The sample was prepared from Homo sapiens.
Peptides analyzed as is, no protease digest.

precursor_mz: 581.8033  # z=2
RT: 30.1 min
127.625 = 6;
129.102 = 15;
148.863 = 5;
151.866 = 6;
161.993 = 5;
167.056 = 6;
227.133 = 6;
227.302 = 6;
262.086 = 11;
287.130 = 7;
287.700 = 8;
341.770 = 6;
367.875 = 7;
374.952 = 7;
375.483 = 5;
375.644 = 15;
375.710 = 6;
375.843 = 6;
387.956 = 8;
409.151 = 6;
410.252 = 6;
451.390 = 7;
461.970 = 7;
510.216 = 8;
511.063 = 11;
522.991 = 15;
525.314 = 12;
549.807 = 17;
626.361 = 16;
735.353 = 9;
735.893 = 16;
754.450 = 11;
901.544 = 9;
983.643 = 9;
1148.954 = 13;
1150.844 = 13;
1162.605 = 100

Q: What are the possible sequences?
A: {"M[Oxidation]NFKTPRGPV": "99%"}

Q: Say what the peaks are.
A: y5 = 525.314 | y6 = 626.361 | y7 = 754.450 | b2 = 262.086 | b3 = 409.151 | b6 = 735.353 | y4-H2O = 410.252 | precursor-CH4SO 2+ = 549.807 | precursor = 1162.605

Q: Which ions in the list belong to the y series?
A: y5, y6 and y7.

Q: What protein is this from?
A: Small ribosomal subunit protein eS17 (RPS17, P08708), residues 126 to 135.